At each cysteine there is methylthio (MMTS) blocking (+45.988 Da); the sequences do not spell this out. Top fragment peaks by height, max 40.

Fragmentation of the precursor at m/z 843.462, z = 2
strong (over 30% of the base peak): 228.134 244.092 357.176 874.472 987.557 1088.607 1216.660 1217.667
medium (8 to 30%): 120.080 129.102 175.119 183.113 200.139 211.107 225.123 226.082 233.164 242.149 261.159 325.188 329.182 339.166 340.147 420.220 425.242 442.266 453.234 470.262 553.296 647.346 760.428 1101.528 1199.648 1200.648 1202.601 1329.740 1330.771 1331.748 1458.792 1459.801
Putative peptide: INELQTININLSASR
Assignment confidence: very strong
Runners-up: n/a
Formula: C71H124N22O25
Calculated monoisotopic mass: 1684.9108 Da
Bonds covered: 10 of 14
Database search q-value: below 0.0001
Protein match: Paramyosin, long form (LOC103508718, A0A3Q0IRX6)
Position in protein: 1113-1127
Taxon: Diaphorina citri
Measured neutral mass: 1684.909 Da
Identified fragments:
175.12 y1
200.14 a2
211.11 b2-NH3
226.08 int NE-H2O
228.13 b2
242.15 int LQ
244.09 int NE
329.18 a3
339.17 b3-H2O
340.15 b3-NH3
357.18 b3
420.22 y4
442.27 a4
453.23 b4-NH3
470.26 b4
647.35 y6
760.43 y7
874.47 y8
987.56 y9
1088.61 y10
1199.65 y11-NH3
1200.65 y11-NH3 iso1
1216.66 y11
1217.67 y11 iso1
1329.74 y12
1458.79 y13
1459.80 y13 iso1

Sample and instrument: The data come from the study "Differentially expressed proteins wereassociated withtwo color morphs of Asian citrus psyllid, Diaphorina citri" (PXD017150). Species: Diaphorina citri. Whole psyllids cryoground, TCA/acetone precipitation, urea/TEAB resuspension, DTT reduction, MMTS alkylation, trypsin digestion, MCX SPE cleanup; LC-MS/MS on a Q Exactive. Digestion of the proteins employed trypsin. The mass spectrometer used for acquisition was Q Exactive.